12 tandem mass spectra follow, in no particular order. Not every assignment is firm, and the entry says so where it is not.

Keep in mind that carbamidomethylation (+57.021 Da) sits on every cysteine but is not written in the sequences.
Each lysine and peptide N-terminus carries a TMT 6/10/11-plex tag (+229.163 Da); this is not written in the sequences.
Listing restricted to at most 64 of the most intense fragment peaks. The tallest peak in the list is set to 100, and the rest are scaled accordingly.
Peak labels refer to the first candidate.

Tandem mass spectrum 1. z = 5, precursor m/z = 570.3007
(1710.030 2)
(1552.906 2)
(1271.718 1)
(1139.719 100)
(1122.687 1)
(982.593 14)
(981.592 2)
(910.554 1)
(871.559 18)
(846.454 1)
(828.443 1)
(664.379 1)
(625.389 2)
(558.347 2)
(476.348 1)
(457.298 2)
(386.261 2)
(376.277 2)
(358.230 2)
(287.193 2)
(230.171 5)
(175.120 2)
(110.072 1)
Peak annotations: 376.277 -> y1; 871.559 -> y5; 1271.718 -> y9; 358.230 -> b1; 457.298 -> b2; 558.347 -> b3; 846.454 -> b6; 828.443 -> b6-H2O; 230.171 -> intact tag
Proposed sequence: QVTSNSLSGTQEDGLDDPRLEK
Estimated confidence: very likely, 90%

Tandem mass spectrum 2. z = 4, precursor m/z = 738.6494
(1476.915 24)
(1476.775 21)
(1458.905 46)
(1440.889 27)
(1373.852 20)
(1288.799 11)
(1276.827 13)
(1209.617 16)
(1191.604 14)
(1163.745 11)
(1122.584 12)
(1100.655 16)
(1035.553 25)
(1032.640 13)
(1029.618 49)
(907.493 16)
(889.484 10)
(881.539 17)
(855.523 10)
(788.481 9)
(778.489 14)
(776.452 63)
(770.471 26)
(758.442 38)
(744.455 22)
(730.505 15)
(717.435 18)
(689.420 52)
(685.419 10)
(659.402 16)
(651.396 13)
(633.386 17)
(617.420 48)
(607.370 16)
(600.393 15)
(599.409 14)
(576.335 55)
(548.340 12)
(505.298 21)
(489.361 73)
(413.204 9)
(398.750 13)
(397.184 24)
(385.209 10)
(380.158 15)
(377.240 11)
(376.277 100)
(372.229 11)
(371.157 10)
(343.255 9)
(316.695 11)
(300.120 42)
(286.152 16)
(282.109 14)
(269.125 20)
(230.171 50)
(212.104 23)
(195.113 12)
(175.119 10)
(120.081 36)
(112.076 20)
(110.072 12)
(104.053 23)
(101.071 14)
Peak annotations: 376.277 -> y1; 489.361 -> y2; 617.420 -> y3; 730.505 -> y4; 1029.618 -> y7; 1100.655 -> y8; 377.240 -> b1; 505.298 -> b2; 576.335 -> b3; 689.420 -> b4; 776.452 -> b5; 907.493 -> b6; 1035.553 -> b7; 1122.584 -> b8; 1209.617 -> b9; 599.409 -> y3-H2O; 600.393 -> y3-NH3; 758.442 -> b5-H2O; 889.484 -> b6-H2O; 1191.604 -> b9-H2O; 548.340 -> a3; 212.104 -> internal PN; 269.125 -> internal PNG; 282.109 -> internal PSD-H2O; 300.120 -> internal PSD; 371.157 -> internal APSD; 397.184 -> internal PNGQ; 413.204 -> internal PSDI; 101.071 -> imm(Q); 104.053 -> imm(M); 120.081 -> imm(F); 230.171 -> intact tag
Proposed sequence: FQALSMQSSPNGQFVAPSDIQLK
Estimated confidence: near certain, 99%

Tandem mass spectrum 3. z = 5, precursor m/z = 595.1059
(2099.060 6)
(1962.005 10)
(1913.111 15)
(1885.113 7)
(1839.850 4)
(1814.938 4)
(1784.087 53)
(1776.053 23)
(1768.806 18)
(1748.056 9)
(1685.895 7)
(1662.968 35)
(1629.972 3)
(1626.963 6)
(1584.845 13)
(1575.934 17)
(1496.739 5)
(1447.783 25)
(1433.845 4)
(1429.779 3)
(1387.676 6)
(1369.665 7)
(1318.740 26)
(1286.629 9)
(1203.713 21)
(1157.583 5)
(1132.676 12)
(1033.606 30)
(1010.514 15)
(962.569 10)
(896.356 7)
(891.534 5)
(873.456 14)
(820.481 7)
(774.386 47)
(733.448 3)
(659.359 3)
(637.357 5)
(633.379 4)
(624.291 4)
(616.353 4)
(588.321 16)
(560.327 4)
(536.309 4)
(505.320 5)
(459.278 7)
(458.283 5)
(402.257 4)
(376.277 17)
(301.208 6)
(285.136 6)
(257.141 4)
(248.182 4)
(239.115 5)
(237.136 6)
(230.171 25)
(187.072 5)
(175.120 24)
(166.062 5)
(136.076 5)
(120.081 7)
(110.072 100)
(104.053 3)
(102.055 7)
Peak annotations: 175.120 -> y1; 891.534 -> y5; 962.569 -> y6; 1033.606 -> y7; 1132.676 -> y8; 1203.713 -> y9; 1318.740 -> y10; 1447.783 -> y11; 1584.845 -> y12; 1685.895 -> y13; 1814.938 -> y14; 1962.005 -> y15; 2099.060 -> y16; 301.208 -> b1; 402.257 -> b2; 459.278 -> b3; 588.321 -> b4; 659.359 -> b5; 774.386 -> b6; 873.456 -> b7; 1010.514 -> b8; 1157.583 -> b9; 1286.629 -> b10; 1387.676 -> b11; 1768.806 -> b14; 1839.850 -> b15; 1429.779 -> y11-H2O; 1369.665 -> b11-H2O; 560.327 -> a4; 187.072 -> internal GE; 237.136 -> internal VH; 239.115 -> internal TH; 257.141 -> internal HF-CO; 285.136 -> internal HF; 102.055 -> imm(E); 104.053 -> imm(M); 110.072 -> imm(H); 120.081 -> imm(F); 230.171 -> intact tag
Proposed sequence: ATGEADVHFETHEDAVAAMLKDR
Estimated confidence: near certain, 99%

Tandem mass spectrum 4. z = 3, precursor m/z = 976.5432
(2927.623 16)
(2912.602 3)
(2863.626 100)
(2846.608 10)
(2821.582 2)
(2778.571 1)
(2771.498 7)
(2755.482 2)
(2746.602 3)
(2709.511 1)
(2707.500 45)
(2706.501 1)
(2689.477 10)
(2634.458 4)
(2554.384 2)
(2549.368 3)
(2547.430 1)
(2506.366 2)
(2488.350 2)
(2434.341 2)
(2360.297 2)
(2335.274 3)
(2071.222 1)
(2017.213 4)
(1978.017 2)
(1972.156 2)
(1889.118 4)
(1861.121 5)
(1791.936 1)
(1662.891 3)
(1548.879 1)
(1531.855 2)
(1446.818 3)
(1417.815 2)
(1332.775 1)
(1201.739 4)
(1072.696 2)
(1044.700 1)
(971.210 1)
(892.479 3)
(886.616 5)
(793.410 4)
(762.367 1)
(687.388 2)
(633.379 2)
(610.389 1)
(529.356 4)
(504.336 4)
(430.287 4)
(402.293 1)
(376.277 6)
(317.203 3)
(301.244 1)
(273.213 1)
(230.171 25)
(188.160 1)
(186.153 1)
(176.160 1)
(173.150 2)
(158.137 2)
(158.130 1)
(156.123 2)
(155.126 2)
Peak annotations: 376.277 -> y1; 504.336 -> y2; 633.379 -> y3; 793.410 -> y4; 892.479 -> y5; 317.203 -> b1; 430.287 -> b2; 529.356 -> b3; 886.616 -> b4; 1072.696 -> b5; 1201.739 -> b6; 1417.815 -> b8; 1531.855 -> b9; 1889.118 -> b10; 1332.775 -> y7-CH4SO; 1446.818 -> y8-CH4SO; 1662.891 -> y10-CH4SO; 1791.936 -> y11-CH4SO; 1978.017 -> y12-CH4SO; 2335.274 -> y13-CH4SO; 2434.341 -> y14-CH4SO; 2547.430 -> y15-CH4SO; 1972.156 -> b11-CH4SO; 2071.222 -> b12-CH4SO; 2360.297 -> b14-CH4SO; 2488.350 -> b15-CH4SO; 402.293 -> a2; 1044.700 -> a5; 1861.121 -> a10; 2927.623 -> parent; 230.171 -> intact tag
Proposed sequence: SLVKWESENKM[+15.9949]VCEQK
Estimated confidence: very likely, 90%

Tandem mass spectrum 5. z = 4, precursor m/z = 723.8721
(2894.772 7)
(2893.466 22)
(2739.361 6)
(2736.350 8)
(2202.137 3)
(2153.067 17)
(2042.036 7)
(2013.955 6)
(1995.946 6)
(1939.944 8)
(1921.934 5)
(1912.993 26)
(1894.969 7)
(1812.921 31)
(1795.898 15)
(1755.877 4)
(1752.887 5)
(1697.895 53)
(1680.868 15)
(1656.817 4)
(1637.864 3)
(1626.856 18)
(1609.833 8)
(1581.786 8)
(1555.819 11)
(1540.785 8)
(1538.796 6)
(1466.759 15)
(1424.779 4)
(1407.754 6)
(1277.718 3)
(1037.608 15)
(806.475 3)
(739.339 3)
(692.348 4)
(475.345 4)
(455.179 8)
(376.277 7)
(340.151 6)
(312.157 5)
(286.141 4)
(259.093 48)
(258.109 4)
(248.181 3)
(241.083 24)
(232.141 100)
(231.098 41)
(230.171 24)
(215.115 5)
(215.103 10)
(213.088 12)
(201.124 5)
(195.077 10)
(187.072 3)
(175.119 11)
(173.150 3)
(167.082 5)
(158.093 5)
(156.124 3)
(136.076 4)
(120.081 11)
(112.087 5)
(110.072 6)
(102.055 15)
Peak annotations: 175.119 -> y1; 232.141 -> y2; 739.339 -> y7; 692.348 -> b4; 1277.718 -> b7; 158.093 -> y1-NH3; 215.115 -> y2-NH3; 102.055 -> imm(E); 112.087 -> imm(R-NH3); 120.081 -> imm(F); 230.171 -> intact tag
Proposed sequence: FEADLKDKMEGSDFESSGGR
Estimated confidence: very likely, 90%

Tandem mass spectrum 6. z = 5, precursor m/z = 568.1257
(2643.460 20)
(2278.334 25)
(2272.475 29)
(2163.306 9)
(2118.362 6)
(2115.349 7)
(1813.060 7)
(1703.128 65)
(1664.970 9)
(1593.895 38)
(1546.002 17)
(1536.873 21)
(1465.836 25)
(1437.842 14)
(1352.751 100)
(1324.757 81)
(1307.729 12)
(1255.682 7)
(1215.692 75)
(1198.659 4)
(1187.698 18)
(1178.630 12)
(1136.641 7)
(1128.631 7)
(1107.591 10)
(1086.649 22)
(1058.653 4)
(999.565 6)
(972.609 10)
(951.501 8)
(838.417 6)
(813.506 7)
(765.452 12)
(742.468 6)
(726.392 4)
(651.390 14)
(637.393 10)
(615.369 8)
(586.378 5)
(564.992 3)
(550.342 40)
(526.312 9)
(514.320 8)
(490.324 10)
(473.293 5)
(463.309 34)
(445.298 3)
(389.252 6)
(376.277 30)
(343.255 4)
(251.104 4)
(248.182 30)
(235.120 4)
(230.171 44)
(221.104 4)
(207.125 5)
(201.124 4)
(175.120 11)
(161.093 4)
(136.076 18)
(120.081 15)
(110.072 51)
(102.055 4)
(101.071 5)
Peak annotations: 175.120 -> y1; 389.252 -> y3; 526.312 -> y4; 726.392 -> y6; 343.255 -> b1; 490.324 -> b2; 637.393 -> b3; 765.452 -> b4; 999.565 -> b6; 1198.659 -> b8; 1255.682 -> b9; 1813.060 -> b12; 101.071 -> imm(Q); 102.055 -> imm(E); 110.072 -> imm(H); 120.081 -> imm(F); 230.171 -> intact tag
Proposed sequence: LFFQPHQAGLSKVQAAEHTLR
Estimated confidence: near certain, 99%

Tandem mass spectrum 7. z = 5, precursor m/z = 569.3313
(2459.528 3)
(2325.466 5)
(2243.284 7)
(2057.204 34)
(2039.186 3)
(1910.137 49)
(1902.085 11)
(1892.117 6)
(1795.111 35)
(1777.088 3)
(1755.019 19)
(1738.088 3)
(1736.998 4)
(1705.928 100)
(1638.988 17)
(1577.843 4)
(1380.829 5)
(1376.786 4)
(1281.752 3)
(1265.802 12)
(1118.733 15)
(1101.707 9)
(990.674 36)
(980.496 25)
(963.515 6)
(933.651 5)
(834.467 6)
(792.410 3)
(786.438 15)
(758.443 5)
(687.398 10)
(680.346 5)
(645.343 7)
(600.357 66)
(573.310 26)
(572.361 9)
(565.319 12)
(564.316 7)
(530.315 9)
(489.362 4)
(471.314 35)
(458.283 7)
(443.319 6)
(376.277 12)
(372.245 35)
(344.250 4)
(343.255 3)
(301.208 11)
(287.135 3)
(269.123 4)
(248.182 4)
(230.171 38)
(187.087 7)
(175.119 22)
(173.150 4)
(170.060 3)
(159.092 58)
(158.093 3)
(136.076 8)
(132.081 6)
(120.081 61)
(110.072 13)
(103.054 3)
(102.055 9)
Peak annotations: 376.277 -> y1; 489.362 -> y2; 933.651 -> y4; 990.674 -> y5; 1118.733 -> y6; 1265.802 -> y7; 1380.829 -> y8; 1738.088 -> y9; 1795.111 -> y10; 1910.137 -> y11; 2057.204 -> y12; 2243.284 -> y13; 301.208 -> b1; 372.245 -> b2; 471.314 -> b3; 600.357 -> b4; 786.438 -> b5; 1577.843 -> b10; 1101.707 -> y6-NH3; 1777.088 -> y10-H2O; 1892.117 -> y11-H2O; 2039.186 -> y12-H2O; 344.250 -> a2; 443.319 -> a3; 572.361 -> a4; 758.443 -> a5; 530.315 -> internal DGK; 645.343 -> internal DGKD; 102.055 -> imm(E); 120.081 -> imm(F); 159.092 -> imm(W); 230.171 -> intact tag
Proposed sequence: AAVEWFDGKDFQGSKLK
Estimated confidence: near certain, 99%

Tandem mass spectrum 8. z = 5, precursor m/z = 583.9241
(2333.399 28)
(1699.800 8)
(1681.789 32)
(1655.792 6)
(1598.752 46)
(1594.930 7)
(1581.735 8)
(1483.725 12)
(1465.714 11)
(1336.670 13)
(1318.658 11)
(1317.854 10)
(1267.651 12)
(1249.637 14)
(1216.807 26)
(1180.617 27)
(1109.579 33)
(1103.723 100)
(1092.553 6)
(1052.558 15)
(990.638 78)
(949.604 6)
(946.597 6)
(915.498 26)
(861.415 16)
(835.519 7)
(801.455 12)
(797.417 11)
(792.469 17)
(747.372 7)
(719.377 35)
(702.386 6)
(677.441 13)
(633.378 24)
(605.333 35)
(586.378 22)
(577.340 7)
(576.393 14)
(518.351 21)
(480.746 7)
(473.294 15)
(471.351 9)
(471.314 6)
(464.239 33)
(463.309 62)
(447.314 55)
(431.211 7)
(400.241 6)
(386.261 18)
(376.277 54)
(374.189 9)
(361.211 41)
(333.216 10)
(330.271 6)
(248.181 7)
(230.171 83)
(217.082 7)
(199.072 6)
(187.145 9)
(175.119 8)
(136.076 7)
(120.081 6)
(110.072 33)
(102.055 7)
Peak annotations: 376.277 -> y1; 447.314 -> y2; 518.351 -> y3; 633.378 -> y4; 990.638 -> y5; 1103.723 -> y6; 1216.807 -> y7; 1317.854 -> y8; 361.211 -> b1; 605.333 -> b3; 702.386 -> b4; 801.455 -> b5; 915.498 -> b6; 1052.558 -> b7; 1109.579 -> b8; 1180.617 -> b9; 1267.651 -> b10; 1483.725 -> b12; 1598.752 -> b13; 1699.800 -> b14; 1092.553 -> b8-NH3; 1249.637 -> b10-H2O; 1336.670 -> b11-H2O; 1465.714 -> b12-H2O; 1581.735 -> b13-NH3; 1681.789 -> b14-H2O; 333.216 -> a1; 577.340 -> a3; 199.072 -> internal SE-H2O; 217.082 -> internal SE; 471.351 -> internal LK; 473.294 -> internal KD; 586.378 -> internal LKD; 102.055 -> imm(E); 110.072 -> imm(H); 120.081 -> imm(F); 230.171 -> intact tag
Proposed sequence: MPFPVNHGASSEDTLLKDAAK
Estimated confidence: near certain, 99%

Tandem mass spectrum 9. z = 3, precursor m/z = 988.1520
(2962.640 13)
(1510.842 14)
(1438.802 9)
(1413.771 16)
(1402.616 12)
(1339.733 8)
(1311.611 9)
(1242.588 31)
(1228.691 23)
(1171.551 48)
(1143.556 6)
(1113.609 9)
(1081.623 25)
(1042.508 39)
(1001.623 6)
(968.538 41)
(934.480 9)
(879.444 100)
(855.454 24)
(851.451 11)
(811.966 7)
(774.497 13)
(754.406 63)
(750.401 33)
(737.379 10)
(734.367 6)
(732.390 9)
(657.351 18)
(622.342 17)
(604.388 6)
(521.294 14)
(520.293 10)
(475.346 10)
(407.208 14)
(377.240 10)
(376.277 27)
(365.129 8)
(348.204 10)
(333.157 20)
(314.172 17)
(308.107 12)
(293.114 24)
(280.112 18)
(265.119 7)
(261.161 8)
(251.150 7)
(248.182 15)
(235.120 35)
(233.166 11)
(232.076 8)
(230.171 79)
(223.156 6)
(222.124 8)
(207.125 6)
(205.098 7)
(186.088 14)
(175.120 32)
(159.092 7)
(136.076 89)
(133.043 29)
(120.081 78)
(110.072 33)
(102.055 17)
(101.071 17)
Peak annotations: 175.120 -> y1; 407.208 -> y3; 520.293 -> y4; 657.351 -> y5; 754.406 -> y6; 855.454 -> y7; 968.538 -> y8; 1081.623 -> y9; 1228.691 -> y10; 1413.771 -> y12; 377.240 -> b1; 521.294 -> b3; 622.342 -> b4; 750.401 -> b5; 879.444 -> b6; 1042.508 -> b7; 1171.551 -> b8; 1242.588 -> b9; 1402.616 -> b10; 737.379 -> y6-NH3; 1339.733 -> y11-NH3; 732.390 -> b5-H2O; 851.451 -> a6; 1143.556 -> a8; 186.088 -> internal GQ; 205.098 -> internal FG; 207.125 -> internal PH-CO; 223.156 -> internal HI-CO; 232.076 -> internal AC; 233.166 -> internal FI-CO; 235.120 -> internal PH; 251.150 -> internal HI; 261.161 -> internal FI; 265.119 -> internal EY-CO; 280.112 -> internal CF-CO; 293.114 -> internal EY; 308.107 -> internal CF; 333.157 -> internal FGQ; 348.204 -> internal PHI; 365.129 -> internal CFG; 101.071 -> imm(Q); 102.055 -> imm(E); 110.072 -> imm(H); 120.081 -> imm(F); 133.043 -> imm(C(cam)); 136.076 -> imm(Y); 230.171 -> intact tag
Proposed sequence: FGSTQEYEACFGQFILTPHIMTR
Estimated confidence: near certain, 99%

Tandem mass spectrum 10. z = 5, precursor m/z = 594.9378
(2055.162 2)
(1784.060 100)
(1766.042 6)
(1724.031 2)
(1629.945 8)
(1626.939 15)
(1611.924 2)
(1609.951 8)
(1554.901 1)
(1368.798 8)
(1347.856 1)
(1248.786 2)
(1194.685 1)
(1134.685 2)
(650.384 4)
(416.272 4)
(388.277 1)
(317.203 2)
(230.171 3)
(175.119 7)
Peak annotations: 1194.685 -> y7; 1629.945 -> b12-H2O; 230.171 -> intact tag
Proposed sequence: TISDGTISASKQESGKMDAK
Estimated confidence: toss-up, 60%

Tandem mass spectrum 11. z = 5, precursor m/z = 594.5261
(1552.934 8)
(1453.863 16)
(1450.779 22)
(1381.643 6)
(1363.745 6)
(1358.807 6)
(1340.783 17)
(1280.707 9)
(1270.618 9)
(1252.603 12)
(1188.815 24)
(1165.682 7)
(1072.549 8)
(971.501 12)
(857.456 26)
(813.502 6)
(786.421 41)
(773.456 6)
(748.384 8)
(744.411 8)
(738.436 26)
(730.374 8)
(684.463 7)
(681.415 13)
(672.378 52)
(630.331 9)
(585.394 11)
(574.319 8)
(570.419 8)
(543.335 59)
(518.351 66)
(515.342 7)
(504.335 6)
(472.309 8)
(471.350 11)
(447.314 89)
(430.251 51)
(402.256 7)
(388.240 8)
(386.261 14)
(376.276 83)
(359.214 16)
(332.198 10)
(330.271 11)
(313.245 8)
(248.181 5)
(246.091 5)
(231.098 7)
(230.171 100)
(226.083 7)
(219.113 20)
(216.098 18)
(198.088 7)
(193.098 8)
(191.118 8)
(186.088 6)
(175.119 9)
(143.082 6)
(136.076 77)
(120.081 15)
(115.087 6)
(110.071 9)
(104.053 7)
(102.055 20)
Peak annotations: 376.276 -> y1; 447.314 -> y2; 518.351 -> y3; 681.415 -> y4; 738.436 -> y5; 1340.783 -> y8; 1453.863 -> y9; 1552.934 -> y10; 359.214 -> b1; 430.251 -> b2; 543.335 -> b3; 672.378 -> b4; 786.421 -> b5; 857.456 -> b6; 971.501 -> b7; 1072.549 -> b8; 1270.618 -> b10-NH3; 402.256 -> a2; 515.342 -> a3; 115.087 -> internal AA-CO; 143.082 -> internal AA; 186.088 -> internal NA; 198.088 -> internal NT-H2O; 216.098 -> internal NT; 231.098 -> internal TE; 246.091 -> internal NM; 471.350 -> internal LK; 472.309 -> internal KN; 570.419 -> internal VLK; 585.394 -> internal LKN; 684.463 -> internal VLKN; 102.055 -> imm(E); 104.053 -> imm(M); 136.076 -> imm(Y); 230.171 -> intact tag
Proposed sequence: EALENANTNTEVLKNMGYAAK
Estimated confidence: near certain, 99%

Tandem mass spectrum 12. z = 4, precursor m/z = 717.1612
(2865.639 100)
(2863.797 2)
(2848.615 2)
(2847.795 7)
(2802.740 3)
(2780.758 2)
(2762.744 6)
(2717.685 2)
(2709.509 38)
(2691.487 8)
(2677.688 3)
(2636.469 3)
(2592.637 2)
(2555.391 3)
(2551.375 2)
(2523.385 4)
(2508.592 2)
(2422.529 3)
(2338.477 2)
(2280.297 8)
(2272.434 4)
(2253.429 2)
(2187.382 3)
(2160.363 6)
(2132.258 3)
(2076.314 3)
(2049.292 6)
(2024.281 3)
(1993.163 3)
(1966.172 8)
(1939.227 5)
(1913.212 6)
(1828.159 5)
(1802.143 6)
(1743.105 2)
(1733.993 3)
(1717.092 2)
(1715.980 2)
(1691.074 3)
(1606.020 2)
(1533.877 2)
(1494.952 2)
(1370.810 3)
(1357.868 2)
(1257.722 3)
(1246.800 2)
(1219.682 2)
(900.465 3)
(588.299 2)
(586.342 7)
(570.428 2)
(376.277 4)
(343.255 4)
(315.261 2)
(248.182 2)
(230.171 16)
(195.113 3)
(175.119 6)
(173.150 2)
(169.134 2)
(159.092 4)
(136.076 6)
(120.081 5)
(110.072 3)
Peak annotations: 175.119 -> y1; 1219.682 -> y7; 1966.172 -> y11; 2280.297 -> y14; 2523.385 -> y16; 343.255 -> b1; 586.342 -> b3; 900.465 -> b6; 1257.722 -> b7; 1370.810 -> b8; 1533.877 -> b9; 1733.993 -> b11; 1715.980 -> b11-H2O; 315.261 -> a1; 2865.639 -> parent; 136.076 -> imm(Y); 159.092 -> imm(W); 230.171 -> intact tag
Proposed sequence: IQDAQDKLYLSWVEWKR
Estimated confidence: near certain, 99%

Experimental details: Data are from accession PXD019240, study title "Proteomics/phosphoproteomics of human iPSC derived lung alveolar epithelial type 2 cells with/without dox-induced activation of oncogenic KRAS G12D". Sampled organism(s): Homo sapiens. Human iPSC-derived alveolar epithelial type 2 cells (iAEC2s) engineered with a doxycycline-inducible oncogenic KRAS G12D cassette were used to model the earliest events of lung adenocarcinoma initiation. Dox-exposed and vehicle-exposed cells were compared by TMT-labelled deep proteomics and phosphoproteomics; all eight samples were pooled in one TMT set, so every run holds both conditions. The proteins had been digested by trypsin. Which instrument? Q Exactive HF-X. The peak lists were processed by MaxQuant, which moves fragments of known charge to their 1+ m/z.